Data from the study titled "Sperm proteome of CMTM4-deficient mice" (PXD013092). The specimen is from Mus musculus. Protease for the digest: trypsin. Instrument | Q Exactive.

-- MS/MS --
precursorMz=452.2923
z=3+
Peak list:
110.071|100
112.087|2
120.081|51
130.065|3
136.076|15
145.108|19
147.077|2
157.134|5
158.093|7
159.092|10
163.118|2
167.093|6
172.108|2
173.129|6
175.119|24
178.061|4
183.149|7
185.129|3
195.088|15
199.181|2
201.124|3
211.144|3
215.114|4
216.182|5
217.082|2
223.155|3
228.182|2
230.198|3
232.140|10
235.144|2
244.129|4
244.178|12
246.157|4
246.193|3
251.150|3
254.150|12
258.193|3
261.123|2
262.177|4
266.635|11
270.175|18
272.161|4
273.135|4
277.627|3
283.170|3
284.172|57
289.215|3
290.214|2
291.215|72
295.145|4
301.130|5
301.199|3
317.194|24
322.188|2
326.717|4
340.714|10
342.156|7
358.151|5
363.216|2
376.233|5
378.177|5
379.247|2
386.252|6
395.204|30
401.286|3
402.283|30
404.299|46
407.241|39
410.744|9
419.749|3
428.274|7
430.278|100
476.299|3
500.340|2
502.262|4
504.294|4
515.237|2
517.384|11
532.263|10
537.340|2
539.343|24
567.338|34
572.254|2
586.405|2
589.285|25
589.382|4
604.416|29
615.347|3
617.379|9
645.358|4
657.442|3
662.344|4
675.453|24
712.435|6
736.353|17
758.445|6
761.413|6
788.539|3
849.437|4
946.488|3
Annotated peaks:
291.215: y1
404.299: y2
517.384: y3
604.416: y4
675.453: y5
788.539: y6
246.157: b1
317.194: b2
430.278: b3
567.338: b4
284.172: b4++
340.714: b5++
376.233: b6++
419.749: b7++
586.405: y4-H2O
657.442: y5-H2O
410.744: b7-H2O++
402.283: a3
539.343: a4
157.134: internal AL-CO
173.129: internal SL-CO
185.129: internal AL
201.124: internal SL
223.155: internal LH-CO
251.150: internal LH
254.150: internal LAS-H2O
272.161: internal LAS
322.188: internal ALH
110.071: imm H
145.108: cleaved tag
Ranked matches:
  [iTRAQ4plex]-TALHLASLIK[iTRAQ4plex] (near certain, 99%)
Modified residues: an iTRAQ 4-plex tag on the N-terminus and an iTRAQ 4-plex tag on K10
Precursor mass error: -2.7 ppm
Matched intensity: 57%
Protein match: Aldehyde dehydrogenase 1A1 (Aldh1a1, P24549)
Position in protein: 201-210
Organism: Mus musculus
Cleavage: one end was not made by the enzyme